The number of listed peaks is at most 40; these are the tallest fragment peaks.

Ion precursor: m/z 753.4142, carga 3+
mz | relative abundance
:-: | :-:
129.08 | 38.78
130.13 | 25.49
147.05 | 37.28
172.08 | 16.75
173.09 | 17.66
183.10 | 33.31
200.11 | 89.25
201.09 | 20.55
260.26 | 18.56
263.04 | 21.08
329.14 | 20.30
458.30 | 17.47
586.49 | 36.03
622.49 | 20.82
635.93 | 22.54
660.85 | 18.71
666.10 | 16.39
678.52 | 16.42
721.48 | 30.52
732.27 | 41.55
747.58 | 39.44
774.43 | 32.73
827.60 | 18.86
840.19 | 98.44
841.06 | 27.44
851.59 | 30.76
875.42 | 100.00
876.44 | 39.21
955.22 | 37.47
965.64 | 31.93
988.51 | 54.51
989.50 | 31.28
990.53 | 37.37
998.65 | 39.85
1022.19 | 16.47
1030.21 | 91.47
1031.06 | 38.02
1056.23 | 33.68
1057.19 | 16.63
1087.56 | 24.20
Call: AQEEVTKQKEVITAQDTVIK (confident)
Molecular formula: C97H168N26O35
Calculated monoisotopic mass: 2257.2165 Da
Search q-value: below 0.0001
Protein's organism: Homo sapiens
Precursor neutral mass: 2257.221 Da
Ions assigned: {"y1-18": 129.08, "y1": 147.05, "a2": 172.08, "b2": 200.11, "y2": 260.26, "b3": 329.14, "b10^2": 586.49, "b11^2": 635.93, "precursor-18^3": 747.58, "y7": 774.43, "y15^2": 851.59, "y8": 875.42, "y8 iso1": 876.44, "y17^2": 965.64, "y9": 988.51, "y9 iso1": 989.50, "y18^2": 1030.21, "y10": 1087.56}

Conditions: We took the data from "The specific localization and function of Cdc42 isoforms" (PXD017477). The biological source of the sample is Homo sapiens. Conditions of this sample: strain: HEK; material: cell lysate; extract: GFP-Trap immunoprecipitation, on-bead trypsin/LysC digest; time: 2 days after transfection. Cleaved with trypsin. MS2 spectra: HCD, acquired on Orbitrap Fusion. Expect fragment mass errors of up to 0.5 m/z.